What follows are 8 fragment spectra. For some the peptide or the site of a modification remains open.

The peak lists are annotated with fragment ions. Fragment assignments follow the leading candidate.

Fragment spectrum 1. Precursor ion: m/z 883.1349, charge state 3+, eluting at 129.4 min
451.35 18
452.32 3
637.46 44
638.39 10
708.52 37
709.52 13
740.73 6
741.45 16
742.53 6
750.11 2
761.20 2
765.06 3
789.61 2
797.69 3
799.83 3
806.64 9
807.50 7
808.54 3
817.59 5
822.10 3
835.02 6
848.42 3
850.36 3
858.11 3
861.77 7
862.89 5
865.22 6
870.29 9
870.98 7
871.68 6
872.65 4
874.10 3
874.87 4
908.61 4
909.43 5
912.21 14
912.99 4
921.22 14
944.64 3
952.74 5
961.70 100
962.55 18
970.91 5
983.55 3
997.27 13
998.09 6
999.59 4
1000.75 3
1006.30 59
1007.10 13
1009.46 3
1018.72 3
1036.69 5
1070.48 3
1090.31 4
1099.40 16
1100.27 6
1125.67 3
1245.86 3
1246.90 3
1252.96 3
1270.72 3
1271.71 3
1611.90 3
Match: no peptide assigned

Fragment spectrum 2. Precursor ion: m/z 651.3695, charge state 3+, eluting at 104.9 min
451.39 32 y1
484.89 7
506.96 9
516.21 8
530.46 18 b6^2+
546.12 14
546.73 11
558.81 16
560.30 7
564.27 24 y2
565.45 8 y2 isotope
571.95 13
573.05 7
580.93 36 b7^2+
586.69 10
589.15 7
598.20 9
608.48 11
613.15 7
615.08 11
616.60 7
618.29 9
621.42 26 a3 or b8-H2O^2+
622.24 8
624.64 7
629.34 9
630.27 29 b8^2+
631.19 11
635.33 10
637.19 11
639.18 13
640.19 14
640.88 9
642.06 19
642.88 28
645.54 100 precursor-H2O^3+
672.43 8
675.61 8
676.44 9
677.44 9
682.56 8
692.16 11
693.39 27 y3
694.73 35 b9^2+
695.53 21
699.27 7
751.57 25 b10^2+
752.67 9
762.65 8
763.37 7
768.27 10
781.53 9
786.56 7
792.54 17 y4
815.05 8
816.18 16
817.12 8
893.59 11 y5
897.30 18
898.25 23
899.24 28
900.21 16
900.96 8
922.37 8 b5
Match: [TMTpro]-ALC[Carbamidomethyl]LC[Carbamidomethyl]HTVEIK[TMTpro] (high, 85%)

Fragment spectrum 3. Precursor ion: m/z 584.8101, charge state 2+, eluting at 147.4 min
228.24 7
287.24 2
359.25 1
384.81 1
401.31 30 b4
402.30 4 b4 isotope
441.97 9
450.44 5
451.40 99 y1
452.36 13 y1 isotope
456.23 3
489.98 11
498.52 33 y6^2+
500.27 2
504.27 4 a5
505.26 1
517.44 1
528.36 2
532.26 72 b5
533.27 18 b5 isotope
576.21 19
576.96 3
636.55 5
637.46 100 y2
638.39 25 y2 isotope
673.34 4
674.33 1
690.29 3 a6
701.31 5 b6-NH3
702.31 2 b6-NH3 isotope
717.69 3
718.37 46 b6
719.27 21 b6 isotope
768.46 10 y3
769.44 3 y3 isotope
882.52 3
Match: [Acetyl]-MVGAMWK[TMTpro] (low, 55%)

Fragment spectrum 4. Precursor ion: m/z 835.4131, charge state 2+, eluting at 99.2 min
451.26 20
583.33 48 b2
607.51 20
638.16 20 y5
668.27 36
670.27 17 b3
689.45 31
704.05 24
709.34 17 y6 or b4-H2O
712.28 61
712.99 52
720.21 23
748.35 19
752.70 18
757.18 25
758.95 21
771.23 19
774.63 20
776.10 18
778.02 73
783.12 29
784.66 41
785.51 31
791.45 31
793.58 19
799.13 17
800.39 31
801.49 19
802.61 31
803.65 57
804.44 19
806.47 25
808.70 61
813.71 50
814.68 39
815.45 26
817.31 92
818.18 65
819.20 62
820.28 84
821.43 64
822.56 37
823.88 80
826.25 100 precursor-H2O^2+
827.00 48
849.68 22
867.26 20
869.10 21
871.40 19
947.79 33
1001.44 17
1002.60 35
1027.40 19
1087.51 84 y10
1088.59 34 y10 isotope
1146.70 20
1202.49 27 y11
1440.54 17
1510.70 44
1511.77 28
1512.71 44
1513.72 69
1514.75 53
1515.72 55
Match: [TMTpro]-YDSGSFATQAYR (moderate, 65%)

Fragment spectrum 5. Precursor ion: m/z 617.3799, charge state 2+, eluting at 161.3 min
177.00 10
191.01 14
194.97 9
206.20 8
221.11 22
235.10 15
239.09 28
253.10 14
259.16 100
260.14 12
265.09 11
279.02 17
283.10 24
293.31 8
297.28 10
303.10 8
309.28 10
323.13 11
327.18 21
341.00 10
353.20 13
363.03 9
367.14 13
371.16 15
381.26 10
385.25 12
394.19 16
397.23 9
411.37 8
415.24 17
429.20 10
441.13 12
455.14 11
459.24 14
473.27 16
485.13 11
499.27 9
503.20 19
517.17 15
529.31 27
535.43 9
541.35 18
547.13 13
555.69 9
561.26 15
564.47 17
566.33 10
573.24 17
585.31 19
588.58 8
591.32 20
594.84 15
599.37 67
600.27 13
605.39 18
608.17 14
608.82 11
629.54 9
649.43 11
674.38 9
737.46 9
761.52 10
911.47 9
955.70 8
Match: no confident match

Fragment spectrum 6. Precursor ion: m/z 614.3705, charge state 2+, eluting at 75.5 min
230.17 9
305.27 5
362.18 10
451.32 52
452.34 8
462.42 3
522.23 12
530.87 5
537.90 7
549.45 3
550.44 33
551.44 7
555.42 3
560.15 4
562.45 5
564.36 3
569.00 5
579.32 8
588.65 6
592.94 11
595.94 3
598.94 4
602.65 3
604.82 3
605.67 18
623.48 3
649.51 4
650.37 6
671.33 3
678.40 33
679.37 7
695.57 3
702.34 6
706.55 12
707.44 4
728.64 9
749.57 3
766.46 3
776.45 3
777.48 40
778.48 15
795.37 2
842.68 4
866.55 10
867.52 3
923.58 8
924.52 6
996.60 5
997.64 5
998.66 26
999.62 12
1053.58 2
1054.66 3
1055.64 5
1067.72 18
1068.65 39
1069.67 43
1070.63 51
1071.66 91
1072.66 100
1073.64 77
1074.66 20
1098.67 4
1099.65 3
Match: not identified

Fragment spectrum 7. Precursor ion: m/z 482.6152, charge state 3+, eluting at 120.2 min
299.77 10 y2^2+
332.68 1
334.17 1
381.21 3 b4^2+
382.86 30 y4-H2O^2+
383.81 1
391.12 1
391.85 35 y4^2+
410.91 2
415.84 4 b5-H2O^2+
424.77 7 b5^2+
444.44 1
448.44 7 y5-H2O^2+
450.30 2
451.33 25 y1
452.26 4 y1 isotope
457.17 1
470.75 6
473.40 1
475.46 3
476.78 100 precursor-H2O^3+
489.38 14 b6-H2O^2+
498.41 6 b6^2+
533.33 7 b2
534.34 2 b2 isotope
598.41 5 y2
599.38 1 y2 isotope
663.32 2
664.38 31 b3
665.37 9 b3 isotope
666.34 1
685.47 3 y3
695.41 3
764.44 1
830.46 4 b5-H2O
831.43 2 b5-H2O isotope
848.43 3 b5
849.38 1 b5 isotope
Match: [TMTpro]-VEMPSFK[TMTpro] (high, 85%)

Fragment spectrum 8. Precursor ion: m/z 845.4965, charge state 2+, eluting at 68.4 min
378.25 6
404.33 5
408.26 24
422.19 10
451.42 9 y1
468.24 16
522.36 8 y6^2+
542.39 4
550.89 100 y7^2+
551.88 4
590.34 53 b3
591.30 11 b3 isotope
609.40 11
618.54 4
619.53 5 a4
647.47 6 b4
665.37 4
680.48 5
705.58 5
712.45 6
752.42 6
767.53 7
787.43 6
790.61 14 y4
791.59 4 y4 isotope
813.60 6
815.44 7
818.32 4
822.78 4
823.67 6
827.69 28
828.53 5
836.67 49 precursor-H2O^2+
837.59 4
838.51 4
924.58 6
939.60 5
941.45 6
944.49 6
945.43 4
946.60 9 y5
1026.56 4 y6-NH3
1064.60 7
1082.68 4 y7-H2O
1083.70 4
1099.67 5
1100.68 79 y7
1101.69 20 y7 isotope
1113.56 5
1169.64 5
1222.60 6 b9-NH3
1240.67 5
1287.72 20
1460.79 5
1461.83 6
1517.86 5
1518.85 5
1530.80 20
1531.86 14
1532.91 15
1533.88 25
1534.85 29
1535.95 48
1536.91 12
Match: [TMTpro]-GLDGPRPNQK[TMTpro] (moderate, 80%)

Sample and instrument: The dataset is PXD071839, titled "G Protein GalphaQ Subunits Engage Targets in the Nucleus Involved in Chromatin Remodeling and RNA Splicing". Species: Homo sapiens. Proximity labeling screen to identify signaling partners of the G protein alpha subunit Galphaq in HEK293A cells using TurboID fused to wild-type or constitutively active (Q209L) Galphaq, with a plasma membrane-targeted TurboID-CaaX as a non-specific control, each in triplicate. Biotinylated proteins were captured by streptavidin and quantified by TMT10plex multiplexed LC-MS/MS. Digestion enzyme: trypsin. Instrument used: Orbitrap Fusion. Fragmentation used: CID. Expect fragment mass errors of up to 0.5 m/z.